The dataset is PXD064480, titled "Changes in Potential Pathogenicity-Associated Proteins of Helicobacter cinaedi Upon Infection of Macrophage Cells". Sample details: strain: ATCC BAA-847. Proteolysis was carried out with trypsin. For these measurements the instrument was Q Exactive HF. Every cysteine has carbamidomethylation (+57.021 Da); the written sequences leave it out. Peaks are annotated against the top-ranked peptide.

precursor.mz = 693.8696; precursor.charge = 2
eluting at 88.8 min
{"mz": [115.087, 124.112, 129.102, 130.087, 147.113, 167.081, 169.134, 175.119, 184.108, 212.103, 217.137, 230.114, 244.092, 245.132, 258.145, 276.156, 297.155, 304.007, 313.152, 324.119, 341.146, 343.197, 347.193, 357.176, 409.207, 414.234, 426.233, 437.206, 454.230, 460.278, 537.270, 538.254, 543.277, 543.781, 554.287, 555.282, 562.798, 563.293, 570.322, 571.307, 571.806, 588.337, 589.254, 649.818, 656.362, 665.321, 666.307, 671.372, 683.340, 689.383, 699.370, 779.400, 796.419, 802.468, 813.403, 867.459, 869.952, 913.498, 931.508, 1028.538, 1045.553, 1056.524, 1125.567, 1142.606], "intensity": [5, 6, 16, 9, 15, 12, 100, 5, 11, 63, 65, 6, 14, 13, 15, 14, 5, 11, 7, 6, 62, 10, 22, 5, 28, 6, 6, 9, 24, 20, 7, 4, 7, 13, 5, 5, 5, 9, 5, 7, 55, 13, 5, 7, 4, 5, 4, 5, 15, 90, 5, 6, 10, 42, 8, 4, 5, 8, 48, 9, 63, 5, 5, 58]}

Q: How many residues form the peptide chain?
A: 12 residues in total.

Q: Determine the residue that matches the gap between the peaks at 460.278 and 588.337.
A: The distance between the peaks is 128.059, which fits the residue mass of glutamine (Q), 128.059.

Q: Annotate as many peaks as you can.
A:
147.11,y1
276.16,y2
347.19,y3
460.28,y4
588.34,y5
689.38,y6
802.47,y7
931.51,y8
1045.55,y9
1142.61,y10
571.81,y10²⁺
245.13,b2
129.10,y1-H2O
130.09,y1-NH3
258.15,y2-H2O
570.32,y5-H2O
571.31,y5-NH3
671.37,y6-H2O
913.50,y8-H2O
562.80,y10-H2O²⁺
563.29,y10-NH3²⁺
217.14,a2
184.11,int(PN-CO)
212.10,int(PN)
230.11,int(TQ)
244.09,int(NE)
341.15,int(PNE)
343.20,int(ITQ)
357.18,int(NEI)
414.23,int(TQLA)
454.23,int(PNEI)
555.28,int(PNEIT)
683.34,int(PNEITQ)

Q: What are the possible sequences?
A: LMPNEITQLAEK [secure]

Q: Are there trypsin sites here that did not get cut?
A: Zero missed sites.

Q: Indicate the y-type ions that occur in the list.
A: y1, y2, y3, y4, y5, y6, y7, y8, y9 and y10.

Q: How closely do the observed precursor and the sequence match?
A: The theoretical value, m/z 693.8685, yields a relative error of +1.6 ppm.

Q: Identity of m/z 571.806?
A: Identity of m/z 571.806: y10²⁺ - the last 10 residues (PNEITQLAEK), charge 2+.